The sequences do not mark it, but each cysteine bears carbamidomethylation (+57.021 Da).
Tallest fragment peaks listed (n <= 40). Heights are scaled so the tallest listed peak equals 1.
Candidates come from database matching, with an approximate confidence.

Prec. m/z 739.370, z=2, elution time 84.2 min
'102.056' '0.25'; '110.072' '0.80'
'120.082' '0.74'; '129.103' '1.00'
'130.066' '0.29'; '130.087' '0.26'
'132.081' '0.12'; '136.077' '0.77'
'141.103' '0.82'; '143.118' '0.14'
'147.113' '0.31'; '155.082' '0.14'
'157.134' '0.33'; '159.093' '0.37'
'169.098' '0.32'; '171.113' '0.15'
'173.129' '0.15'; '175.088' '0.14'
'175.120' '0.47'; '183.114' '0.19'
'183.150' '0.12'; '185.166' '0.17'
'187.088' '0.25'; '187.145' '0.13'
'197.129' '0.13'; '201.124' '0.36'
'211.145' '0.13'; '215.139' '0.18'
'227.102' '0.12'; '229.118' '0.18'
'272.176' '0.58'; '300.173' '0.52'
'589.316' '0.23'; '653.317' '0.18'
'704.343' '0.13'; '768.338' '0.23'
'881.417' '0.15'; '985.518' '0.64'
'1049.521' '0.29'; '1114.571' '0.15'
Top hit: LWEPAIDSM(+15.99)MIR
Estimated confidence: low, 60%
Not ruled out: LWEPAIDSMM(+15.99)IR [low, 40%]
Marked peaks for the first candidate:
175.120	y1
653.317	y5
768.338	y6
881.417	y7
1049.521	y9
300.173	b2
589.316	y5-64
704.343	y6-64
985.518	y9-64
272.176	a2
102.056	immonium E
159.093	immonium W

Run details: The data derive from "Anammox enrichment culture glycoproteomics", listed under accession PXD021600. Species in the dataset: Candidatus Kuenenia stuttgartensis and Candidatus Brocadia sapporoensis. The sample: material: enrichment culture biomass. Proteolytic enzyme: trypsin. Instrument: Q Exactive (fragmentation by HCD).